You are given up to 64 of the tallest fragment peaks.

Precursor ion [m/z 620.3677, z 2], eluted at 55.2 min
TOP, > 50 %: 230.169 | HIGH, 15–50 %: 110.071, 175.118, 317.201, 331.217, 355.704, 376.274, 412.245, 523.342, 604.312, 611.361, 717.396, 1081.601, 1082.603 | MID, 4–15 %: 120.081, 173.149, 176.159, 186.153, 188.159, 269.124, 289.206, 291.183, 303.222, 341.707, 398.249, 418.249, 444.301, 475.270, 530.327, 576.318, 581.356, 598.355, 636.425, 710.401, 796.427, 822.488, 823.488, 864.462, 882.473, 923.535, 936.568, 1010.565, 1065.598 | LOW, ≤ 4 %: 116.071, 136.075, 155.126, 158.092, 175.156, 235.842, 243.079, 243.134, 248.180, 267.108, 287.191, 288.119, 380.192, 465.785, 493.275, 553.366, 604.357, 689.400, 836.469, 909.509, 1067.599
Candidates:
* [TMT6plex]-TLHELLER - 90%
Elemental formula: C52[13C]4H95N14[15N]O16
Theoretical neutral mass: 1238.7186 Da
Intensity explained: 45%
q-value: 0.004
From protein: SAM and SH3 domain-containing protein 3 (Sash3, Q8K352)
Peaks accounted for:
mz,ion
230.169,intact tag
175.118,y1+
355.704,b4++
611.361,prec-H2O++
110.071,imm H
412.245,b5++
331.217,b1+
710.401,b4+
444.301,b2+
823.488,b5+
530.327,y4+
581.356,b3+
303.222,a1+
936.568,b6+
796.427,y6+
158.092,y1-NH3+
380.192,int LHE
553.366,a3+
909.509,y7+
493.275,int LHEL
Likely co-fragmented peptide: [TMT6plex]-STGEIFK[TMT6plex] (2+), giving y1+ 376.274, b2+ 418.249, b3+ 475.270, y2+ 523.342, b4+ 604.312, y3+ 636.425, b5+ 717.396, y5+ 822.488, b6+ 864.462, y6+ 923.535

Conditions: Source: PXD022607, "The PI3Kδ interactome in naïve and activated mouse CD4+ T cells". The sample was taken from Mus musculus. Recorded for this sample: material: CD4+ T cell blasts; extract: streptavidin affinity purification; mixed: p110δ-AviTag vs control pull-down, unstimulated vs TCR-stimulated. Proteins were proteolysed with trypsin. Instrument: Q Exactive Plus (fragmentation by HCD).